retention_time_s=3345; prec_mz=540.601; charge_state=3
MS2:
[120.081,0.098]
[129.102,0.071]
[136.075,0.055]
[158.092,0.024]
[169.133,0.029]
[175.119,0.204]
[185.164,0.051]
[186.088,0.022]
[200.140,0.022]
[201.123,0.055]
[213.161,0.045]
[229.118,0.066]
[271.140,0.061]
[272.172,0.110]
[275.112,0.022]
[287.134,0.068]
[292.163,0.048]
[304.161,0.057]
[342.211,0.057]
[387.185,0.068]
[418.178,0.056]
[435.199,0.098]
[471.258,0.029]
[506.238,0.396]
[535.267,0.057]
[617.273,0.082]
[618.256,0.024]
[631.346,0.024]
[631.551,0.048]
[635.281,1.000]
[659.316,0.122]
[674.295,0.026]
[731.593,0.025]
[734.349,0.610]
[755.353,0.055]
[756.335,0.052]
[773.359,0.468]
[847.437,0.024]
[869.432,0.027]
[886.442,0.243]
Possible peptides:
  VK(+114.04)EGMNIVEAMER, probability 0.99
Modified residues: a diglycine remnant of ubiquitin on K2; Formula: C66H114N20O23S2; Theoretical neutral mass: 1618.7807 Da; Intensity explained: 84%; Cleavages seen: 10 of 12; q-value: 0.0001; Order not shown by the fragments: V1-K2, G4-M5
Interpreted peaks: 635.28 is y5; 734.35 is y6; 773.36 is b6; 506.24 is y4; 886.44 is b7; 175.12 is y1; 659.32 is b5; 435.20 is y3; 617.27 is y5-H2O; 387.19 is b6++; 287.13 is y2-NH3; 229.12 is int VE; 304.16 is y2; 342.21 is b2; 418.18 is y3-NH3; 755.35 is b6-H2O; 201.12 is int VE-CO; 756.34 is b6-NH3; 185.16 is int IV-CO; 213.16 is int IV; 471.26 is b3; 158.09 is y1-NH3; 618.26 is y5-NH3; 847.44 is y7

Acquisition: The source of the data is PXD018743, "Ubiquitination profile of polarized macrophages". This one is from Mus musculus. Recorded for this sample: material: macrophages; treatment: lipopolysaccharide; extract: K-ε-GG ubiquitin remnant peptide enrichment. Digestion of the proteins employed trypsin. Which instrument and fragmentation? Q Exactive and HCD.